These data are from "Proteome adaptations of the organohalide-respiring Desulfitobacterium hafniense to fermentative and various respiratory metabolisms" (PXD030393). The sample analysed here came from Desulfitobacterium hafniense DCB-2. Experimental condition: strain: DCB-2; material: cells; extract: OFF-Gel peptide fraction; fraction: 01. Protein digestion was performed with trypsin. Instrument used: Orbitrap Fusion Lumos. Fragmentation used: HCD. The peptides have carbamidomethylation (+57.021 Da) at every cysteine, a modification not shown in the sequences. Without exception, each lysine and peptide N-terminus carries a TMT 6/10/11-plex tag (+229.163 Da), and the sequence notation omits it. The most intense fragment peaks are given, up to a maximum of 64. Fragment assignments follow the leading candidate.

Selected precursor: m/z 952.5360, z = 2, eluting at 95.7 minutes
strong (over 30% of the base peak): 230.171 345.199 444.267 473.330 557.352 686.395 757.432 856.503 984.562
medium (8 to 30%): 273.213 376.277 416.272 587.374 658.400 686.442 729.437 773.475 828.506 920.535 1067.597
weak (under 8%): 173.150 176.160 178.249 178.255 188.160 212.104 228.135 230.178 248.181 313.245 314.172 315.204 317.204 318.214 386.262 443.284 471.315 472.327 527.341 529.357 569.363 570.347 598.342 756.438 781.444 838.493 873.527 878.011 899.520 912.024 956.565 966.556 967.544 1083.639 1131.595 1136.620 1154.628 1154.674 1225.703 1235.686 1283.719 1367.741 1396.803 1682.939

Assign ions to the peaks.
376.277 -> y1 +K, 473.330 -> y2 +P, 587.374 -> y3 +N, 686.442 -> y4 +V, 773.475 -> y5 +S, 345.199 -> b1 +D, 444.267 -> b2 +V, 557.352 -> b3 +L, 686.395 -> b4 +E, 757.432 -> b5 +A, 856.503 -> b6 +V, 984.562 -> b7 +Q, 1131.595 -> b8 +M[+15.9949], 569.363 -> y3-H2O, 570.347 -> y3-NH3, 1083.639 -> y8-CH4SO, 1154.674 -> y9-CH4SO, 1283.719 -> y10-CH4SO, 1396.803 -> y11-CH4SO, 838.493 -> b6-H2O, 966.556 -> b7-H2O, 1067.597 -> b8-CH4SO, 1154.628 -> b9-CH4SO, 1367.741 -> b11-CH4SO, 317.204 -> a1, 416.272 -> a2, 529.357 -> a3, 658.400 -> a4, 729.437 -> a5, 828.506 -> a6, 956.565 -> a7, 920.535 -> prec-CH4SO++, 212.104 -> int NP, 228.135 -> int VQ, 314.172 -> int LEA, 230.171 -> tag ion

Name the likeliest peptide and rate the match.
DVLEAVQM[+15.9949]SVNPK
Assignment confidence: high, 99%

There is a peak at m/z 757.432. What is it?
That peak, m/z 757.432, is b5: the first 5 residues (DVLEA), charge 1+.